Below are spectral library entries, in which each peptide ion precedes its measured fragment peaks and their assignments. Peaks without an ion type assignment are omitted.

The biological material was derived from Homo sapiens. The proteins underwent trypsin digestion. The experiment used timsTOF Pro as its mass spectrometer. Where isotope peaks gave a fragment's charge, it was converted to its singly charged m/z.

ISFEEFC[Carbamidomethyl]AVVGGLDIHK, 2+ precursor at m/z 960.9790
<peaks>
add_peak(397.254, 20) = y3
add_peak(477.231, 11) = b4
add_peak(493.194, 35) = int. SFEE
add_peak(512.285, 13) = y4
add_peak(606.277, 19) = b5
add_peak(625.379, 12) = y5
add_peak(682.385, 32) = y6
add_peak(739.411, 41) = y7
add_peak(753.343, 15) = b6
add_peak(838.475, 35) = y8
add_peak(937.549, 31) = y9
add_peak(1008.591, 16) = y10
add_peak(1168.619, 10) = y11
add_peak(1315.697, 30) = y12
add_peak(1720.846, 12) = y15
add_peak(1920.957, 100) = parent
</peaks>
Estimated probability: 99%